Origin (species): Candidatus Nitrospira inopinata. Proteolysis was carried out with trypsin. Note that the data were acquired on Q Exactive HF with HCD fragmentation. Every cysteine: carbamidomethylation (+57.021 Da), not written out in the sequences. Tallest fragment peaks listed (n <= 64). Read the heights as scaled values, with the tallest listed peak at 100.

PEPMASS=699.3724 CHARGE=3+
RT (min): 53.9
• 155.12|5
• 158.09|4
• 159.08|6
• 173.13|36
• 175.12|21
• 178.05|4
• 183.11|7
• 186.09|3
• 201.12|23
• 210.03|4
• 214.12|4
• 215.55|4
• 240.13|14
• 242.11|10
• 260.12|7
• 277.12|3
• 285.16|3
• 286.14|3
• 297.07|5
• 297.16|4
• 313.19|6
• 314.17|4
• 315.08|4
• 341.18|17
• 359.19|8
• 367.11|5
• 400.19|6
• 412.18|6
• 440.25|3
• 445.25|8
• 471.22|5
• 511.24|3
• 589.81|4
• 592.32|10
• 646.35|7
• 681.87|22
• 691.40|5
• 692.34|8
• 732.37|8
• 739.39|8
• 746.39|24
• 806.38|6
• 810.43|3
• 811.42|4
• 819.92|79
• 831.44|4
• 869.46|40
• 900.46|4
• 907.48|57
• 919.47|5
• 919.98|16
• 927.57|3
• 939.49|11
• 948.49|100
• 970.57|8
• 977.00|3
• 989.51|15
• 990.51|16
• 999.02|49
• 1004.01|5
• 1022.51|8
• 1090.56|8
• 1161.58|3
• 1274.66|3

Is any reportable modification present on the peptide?
No reportable modification.

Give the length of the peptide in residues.
19 residues in total.

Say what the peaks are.
158.09 y1-NH3; 159.08 internal-TG; 173.13 a2; 175.12 y1; 183.11 b2-H2O; 201.12 b2; 240.13 b3-H2O; 242.11 internal-TGT-H2O; 260.12 internal-TGT; 277.12 internal-FE; 314.17 internal-EAL; 341.18 b4-H2O; 359.19 b4; 440.25 b5-H2O; 445.25 y4; 589.81 y10++; 592.32 y5; 646.35 y11++; 681.87 y12++; 739.39 y6; 746.39 y13++; 810.43 y7; 811.42 y14-NH3++; 819.92 y14++; 869.46 y15++; 907.48 y8; 919.98 y16++; 939.49 y17-H2O++; 948.49 y17++; 990.51 y18-NH3++; 999.02 y18++; 1022.51 y9; 1161.58 y10-NH3; 1274.66 y11-NH3

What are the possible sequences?
VTGTVFEALRDPAFFAQAR
Reliability: 99%
Alternative assignments: none close

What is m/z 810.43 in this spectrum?
m/z 810.43 represents y7, namely the last 7 residues (AFFAQAR), charge 1+.

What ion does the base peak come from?
m/z 948.49 = y17++; the last 17 residues (GTVFEALRDPAFFAQAR), charge 2+.

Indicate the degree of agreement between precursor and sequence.
Taking 699.3690 as the calculated m/z, the error equals +4.9 ppm.

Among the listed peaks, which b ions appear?
b2 and b4.